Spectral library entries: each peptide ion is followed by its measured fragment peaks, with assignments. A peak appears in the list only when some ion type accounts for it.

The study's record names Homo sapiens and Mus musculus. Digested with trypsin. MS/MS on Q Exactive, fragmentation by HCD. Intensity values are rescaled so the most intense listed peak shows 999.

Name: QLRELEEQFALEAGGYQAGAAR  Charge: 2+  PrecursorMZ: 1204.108
(175.119,54) y(1)
(240.098,100) int. EQ-H2O
(258.108,118) int. EQ
(369.141,28) int. EEQ-H2O
(374.216,24) y(4)
(387.153,25) int. EEQ
(445.253,21) y(5)
(769.422,56) b(6)
(850.418,28) y(9)
(898.461,51) b(7)
(921.452,100) y(10)
(1050.493,26) y(11)
(1195.107,422) precursor-H2O++
(1195.598,999) precursor-NH3++
(1234.612,52) y(13)
(1244.626,16) b(10)
(1381.683,22) y(14)
(1486.753,47) b(12)
(1509.729,43) y(15)
(1638.791,55) y(16)
(1880.905,20) y(18)
(2009.972,21) y(19)
(2233.094,22) b(21)
Assignment confidence: high

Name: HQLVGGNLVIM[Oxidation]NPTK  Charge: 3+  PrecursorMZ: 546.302
(129.103,999) y(1)-H2O
(130.087,382) y(1)-NH3
(147.113,488) y(1)
(266.125,219) b(2)
(345.213,247) y(3)
(379.211,193) b(3)
(410.229,119) b(8)++
(459.258,196) y(4)
(478.279,258) b(4)
(542.292,118) y(5)-CH4SO
(592.324,188) b(6)
(606.290,335) y(5)
(655.378,415) y(6)-CH4SO
(706.364,907) b(7)
(719.377,901) y(6)
(802.419,106) b(8)-NH3
(818.446,385) y(7)
(819.447,685) b(8)
Assignment confidence: high

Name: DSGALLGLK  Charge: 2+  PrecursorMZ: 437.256
(84.081,113) immonium K-NH3
(86.097,999) immonium L/I
(88.040,82) a(1)
(129.102,157) y(1)-H2O
(130.087,68) y(1)-NH3
(147.113,132) y(1)
(175.072,242) a(2)
(185.056,48) b(2)-H2O
(203.066,61) b(2)
(242.077,47) b(3)-H2O
(242.150,29) int. GAL
(260.198,33) y(2)
(317.220,100) y(3)
(430.303,72) y(4)
(543.387,55) y(5)
(614.422,45) y(6)
(671.447,177) y(7)
Assignment confidence: high

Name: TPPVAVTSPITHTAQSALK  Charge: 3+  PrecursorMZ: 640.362
(147.113,366) y(1)
(171.113,999) a(2)
(199.108,302) b(2)
(201.124,187) y(4)-NH3++
(260.198,104) y(2)
(268.166,244) a(3)
(294.182,321) int. PPV
(296.159,98) b(3)
(367.235,116) int. PVAV
(583.828,148) y(11)++
(606.676,286) y(18)+++
(617.360,119) y(6)
(677.870,156) y(13)++
(701.390,118) y(7)-NH3
(718.415,179) y(7)
(727.410,100) y(14)++
(762.922,297) y(15)++
(855.461,151) y(8)
(860.990,440) y(17)++
(956.510,110) y(9)
(1166.664,251) y(11)
(1253.687,105) y(12)
(1354.733,147) y(13)
Assignment confidence: high